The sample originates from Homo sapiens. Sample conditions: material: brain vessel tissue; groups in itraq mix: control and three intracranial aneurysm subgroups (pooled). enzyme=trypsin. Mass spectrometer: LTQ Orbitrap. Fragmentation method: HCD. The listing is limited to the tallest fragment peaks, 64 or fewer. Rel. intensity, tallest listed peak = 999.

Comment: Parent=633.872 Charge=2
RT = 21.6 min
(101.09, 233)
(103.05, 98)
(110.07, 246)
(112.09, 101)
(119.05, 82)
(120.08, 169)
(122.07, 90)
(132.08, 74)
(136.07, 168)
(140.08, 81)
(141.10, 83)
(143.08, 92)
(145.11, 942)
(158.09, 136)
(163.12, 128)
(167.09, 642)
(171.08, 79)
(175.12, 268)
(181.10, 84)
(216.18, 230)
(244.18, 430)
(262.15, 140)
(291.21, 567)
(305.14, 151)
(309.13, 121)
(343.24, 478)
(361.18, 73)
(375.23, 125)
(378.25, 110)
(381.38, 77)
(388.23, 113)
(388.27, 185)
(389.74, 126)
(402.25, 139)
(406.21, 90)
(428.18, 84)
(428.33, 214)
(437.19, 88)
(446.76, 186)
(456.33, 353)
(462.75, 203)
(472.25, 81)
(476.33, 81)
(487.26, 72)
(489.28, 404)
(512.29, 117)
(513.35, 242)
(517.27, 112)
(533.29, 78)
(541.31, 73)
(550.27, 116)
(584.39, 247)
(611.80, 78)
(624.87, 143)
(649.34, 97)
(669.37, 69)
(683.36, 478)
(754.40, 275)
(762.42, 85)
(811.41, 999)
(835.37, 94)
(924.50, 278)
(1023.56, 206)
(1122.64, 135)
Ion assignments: 175.12 [y1+] | 262.15 [y2+] | 375.23 [y3+] | 489.28 [y4+] | 683.36 [y5+] | 754.40 [y6+] | 811.41 [y7+] | 406.21 [y7++] | 924.50 [y8+] | 462.75 [y8++] | 1023.56 [y9+] | 512.29 [y9++] | 244.18 [b1+] | 343.24 [b2+] | 456.33 [b3+] | 513.35 [b4+] | 584.39 [b5+] | 389.74 [b6++] | 446.76 [b7++] | 158.09 [y1-NH3+] | 472.25 [y4-NH3+] | 216.18 [a1+] | 428.33 [a3+] | 624.87 [parent-H2O++] | 309.13 [internal H(cam)N] | 437.19 [internal GAH(cam)N] | 110.07 [imm. H] | 112.09 [imm. R-NH3] | 145.11 [whole tag]
Proposed peptides:
1. (itraq4)-VVLGAH(cam)NLSR | 90%
Bonds covered: 9 of 9
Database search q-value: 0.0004
Species: Homo sapiens
Stretches of unproven order: none